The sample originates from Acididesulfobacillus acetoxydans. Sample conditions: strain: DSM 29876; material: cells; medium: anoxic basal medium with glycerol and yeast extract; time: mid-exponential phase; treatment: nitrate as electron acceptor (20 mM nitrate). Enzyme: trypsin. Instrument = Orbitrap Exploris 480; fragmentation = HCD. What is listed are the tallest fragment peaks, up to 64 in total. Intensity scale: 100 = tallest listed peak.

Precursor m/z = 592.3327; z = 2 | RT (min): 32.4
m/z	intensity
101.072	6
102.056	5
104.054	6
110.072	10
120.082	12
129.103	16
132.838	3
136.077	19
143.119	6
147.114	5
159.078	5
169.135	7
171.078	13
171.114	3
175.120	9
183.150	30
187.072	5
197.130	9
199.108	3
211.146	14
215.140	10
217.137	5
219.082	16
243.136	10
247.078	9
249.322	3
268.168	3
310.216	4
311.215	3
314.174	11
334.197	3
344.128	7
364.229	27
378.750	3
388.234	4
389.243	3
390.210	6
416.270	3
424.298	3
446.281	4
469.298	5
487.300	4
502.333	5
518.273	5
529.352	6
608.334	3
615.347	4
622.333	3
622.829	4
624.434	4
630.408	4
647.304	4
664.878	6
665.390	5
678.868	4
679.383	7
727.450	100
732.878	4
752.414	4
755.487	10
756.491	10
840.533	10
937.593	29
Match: DMPLPTLALGR (very strong, 99%)
Modified residues: none | Formula: C52H90N14O15S | Mass error: +6.6 ppm | Share of listed intensity explained: 54% | Bonds covered: 7 of 10 | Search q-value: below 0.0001 | Organism: Acididesulfobacillus acetoxydans
Matched peaks:
175.120 y1
416.270 y4
529.352 y5
630.408 y6
727.450 y7
364.229 y7^2
840.533 y8
937.593 y9
469.298 y9^2
247.078 b2
344.128 b3
219.082 a2
143.119 LG-CO internal
171.114 LG internal
183.150 PL-CO internal
197.130 TL-H2O internal
199.108 PT internal
211.146 PL internal
215.140 TL internal
104.054 Imm-M